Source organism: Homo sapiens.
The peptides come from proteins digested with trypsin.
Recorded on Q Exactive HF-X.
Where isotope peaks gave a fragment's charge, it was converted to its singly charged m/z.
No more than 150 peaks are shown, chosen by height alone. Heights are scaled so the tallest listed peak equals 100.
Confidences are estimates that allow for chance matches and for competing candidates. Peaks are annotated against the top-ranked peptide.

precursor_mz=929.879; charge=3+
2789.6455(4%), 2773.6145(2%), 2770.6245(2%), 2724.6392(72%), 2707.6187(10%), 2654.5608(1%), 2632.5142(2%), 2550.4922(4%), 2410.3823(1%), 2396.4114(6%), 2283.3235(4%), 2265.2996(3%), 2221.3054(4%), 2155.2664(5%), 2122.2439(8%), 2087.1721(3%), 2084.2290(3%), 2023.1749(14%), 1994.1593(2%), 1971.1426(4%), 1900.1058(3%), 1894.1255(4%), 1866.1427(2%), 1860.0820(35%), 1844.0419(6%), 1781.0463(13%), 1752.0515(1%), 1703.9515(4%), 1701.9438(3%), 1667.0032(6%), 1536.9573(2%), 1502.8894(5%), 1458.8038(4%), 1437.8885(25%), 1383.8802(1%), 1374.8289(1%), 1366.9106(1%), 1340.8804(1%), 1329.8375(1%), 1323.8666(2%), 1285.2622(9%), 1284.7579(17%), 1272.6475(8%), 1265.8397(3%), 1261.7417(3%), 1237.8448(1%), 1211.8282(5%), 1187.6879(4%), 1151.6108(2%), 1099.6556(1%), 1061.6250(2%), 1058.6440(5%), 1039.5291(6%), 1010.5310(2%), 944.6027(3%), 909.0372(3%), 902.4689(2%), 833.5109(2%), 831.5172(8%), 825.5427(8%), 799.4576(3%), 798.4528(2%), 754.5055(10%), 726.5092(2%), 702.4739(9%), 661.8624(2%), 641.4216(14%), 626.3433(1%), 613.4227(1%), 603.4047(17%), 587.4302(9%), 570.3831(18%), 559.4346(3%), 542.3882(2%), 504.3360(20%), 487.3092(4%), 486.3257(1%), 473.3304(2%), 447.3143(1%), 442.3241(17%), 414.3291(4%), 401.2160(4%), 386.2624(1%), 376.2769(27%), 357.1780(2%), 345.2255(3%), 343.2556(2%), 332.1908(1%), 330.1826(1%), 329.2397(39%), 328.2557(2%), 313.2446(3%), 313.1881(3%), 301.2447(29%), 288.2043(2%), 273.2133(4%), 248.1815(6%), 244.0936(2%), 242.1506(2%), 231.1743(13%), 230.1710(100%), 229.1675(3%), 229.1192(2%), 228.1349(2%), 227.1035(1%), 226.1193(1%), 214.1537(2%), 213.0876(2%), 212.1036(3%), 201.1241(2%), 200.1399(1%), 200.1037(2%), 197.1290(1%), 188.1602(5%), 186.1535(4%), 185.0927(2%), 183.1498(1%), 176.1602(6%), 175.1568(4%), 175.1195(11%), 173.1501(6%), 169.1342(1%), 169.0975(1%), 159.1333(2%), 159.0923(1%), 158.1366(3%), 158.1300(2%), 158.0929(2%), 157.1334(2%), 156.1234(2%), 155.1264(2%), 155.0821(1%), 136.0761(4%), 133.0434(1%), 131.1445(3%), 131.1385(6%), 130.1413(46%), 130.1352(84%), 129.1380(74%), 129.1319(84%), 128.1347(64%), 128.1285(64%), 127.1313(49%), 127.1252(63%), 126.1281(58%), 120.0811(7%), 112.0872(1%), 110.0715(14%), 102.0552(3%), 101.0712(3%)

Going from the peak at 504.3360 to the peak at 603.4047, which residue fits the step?
The residue mass of valine (V) is 99.0684, which matches the gap of 99.0687.

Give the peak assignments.
imm(Q) at 101.0712, imm(E) at 102.0552, reporter ion at 126.1281, reporter ion at 127.1252, reporter ion at 127.1313, reporter ion at 128.1285, reporter ion at 128.1347, reporter ion at 129.1319, reporter ion at 129.1380, reporter ion at 130.1352, reporter ion at 130.1413, reporter ion at 131.1385, reporter ion at 131.1445, tag ion at 230.1710, tag ion isotope at 231.1743, a1 at 301.2447, int. IQA at 313.1881, b1 at 329.2397, int. ENI at 357.1780, y1 at 376.2769, a2 at 414.3291, b2 at 442.3241, y2-H2O at 486.3257, y2-NH3 at 487.3092, y2 at 504.3360, a3 at 542.3882, b3 at 570.3831, y3 at 603.4047, a4 at 613.4227, b4 at 641.4216, y4 at 702.4739, a5 at 726.5092, b5 at 754.5055, b6 at 825.5427, y5 at 831.5172, y6 at 944.6027, y7 at 1058.6440, y8 at 1187.6879, b8-CH4SO at 1265.8397, b8 at 1329.8375, b10-CH4SO at 1437.8885, y11 at 1458.8038, b11-CH4SO at 1536.9573, b13 at 1844.0419

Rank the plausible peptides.
[TMT6plex]-VIQALAM[Oxidation]K[TMT6plex]GDVENIEVVQK[TMT6plex]
Confidence in the match: 0.99
Other possibilities: none